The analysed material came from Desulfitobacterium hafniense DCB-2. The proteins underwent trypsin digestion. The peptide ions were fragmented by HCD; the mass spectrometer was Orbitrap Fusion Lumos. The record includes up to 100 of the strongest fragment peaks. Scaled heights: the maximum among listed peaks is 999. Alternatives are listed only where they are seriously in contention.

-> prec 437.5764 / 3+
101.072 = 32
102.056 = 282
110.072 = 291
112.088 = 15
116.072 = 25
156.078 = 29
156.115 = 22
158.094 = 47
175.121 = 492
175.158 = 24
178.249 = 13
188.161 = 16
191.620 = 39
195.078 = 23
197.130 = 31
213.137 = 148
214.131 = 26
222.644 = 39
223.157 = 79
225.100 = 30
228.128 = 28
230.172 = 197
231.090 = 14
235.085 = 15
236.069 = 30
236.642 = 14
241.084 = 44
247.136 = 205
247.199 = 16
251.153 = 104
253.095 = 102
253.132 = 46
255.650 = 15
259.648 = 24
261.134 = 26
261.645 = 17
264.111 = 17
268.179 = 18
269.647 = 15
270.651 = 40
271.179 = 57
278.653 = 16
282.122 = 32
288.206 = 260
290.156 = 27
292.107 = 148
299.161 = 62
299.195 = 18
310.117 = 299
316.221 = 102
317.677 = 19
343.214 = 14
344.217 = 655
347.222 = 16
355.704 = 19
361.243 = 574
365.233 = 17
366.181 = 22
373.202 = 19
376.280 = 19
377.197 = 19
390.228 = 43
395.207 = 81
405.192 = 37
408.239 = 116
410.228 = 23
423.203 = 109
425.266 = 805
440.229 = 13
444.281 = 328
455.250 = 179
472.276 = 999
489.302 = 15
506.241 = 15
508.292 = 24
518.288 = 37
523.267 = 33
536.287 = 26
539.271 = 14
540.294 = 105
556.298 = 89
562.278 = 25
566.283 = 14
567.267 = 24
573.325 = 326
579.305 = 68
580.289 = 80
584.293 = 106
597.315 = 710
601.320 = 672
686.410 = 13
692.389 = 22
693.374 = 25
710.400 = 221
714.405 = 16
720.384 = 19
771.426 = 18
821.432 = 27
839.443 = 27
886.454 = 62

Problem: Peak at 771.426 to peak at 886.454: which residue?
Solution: Taking the difference yields 115.028, in agreement with aspartate (D), residue mass 115.027.

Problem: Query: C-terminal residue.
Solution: R (arginine).

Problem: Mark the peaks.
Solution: y1 at 175.121, y2 at 288.206, y3 at 425.266, y3(2+) at 213.137, y4 at 540.294, y4(2+) at 270.651, y5 at 597.315, y5(2+) at 299.161, y6 at 710.400, y6(2+) at 355.704, y7 at 839.443, b1 at 344.217, b2 at 472.276, b3 at 601.320, b4 at 714.405, b5 at 771.426, b6 at 886.454, y1-NH3 at 158.094, y2-NH3 at 271.179, y3-NH3 at 408.239, y4-NH3 at 523.267, y4-H2O(2+) at 261.645, y5-H2O at 579.305, y5-NH3 at 580.289, y5-H2O(2+) at 290.156, y6-H2O at 692.389, y6-NH3 at 693.374, y7-H2O at 821.432, b2-NH3 at 455.250, b3-NH3 at 584.293, a1 at 316.221, a2 at 444.281, a3 at 573.325, a4 at 686.410, int(HL-CO) at 223.157, int(DH-CO) at 225.100, int(HL) at 251.153, int(DH) at 253.095, int(GDH) at 310.117, int(DHL) at 366.181, int(LGDH) at 423.203, Imm-Q at 101.072, Imm-E at 102.056, Imm-H at 110.072, Imm-R-NH3 at 112.088, cleaved tag at 230.172

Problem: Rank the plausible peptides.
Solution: (tmt)-NQELGDHLR (prob. 99%)

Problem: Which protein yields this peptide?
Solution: Methyl-accepting chemotaxis sensory transducer with Cache sensor (Dhaf_3478, B8FQ35), residues 201 to 209.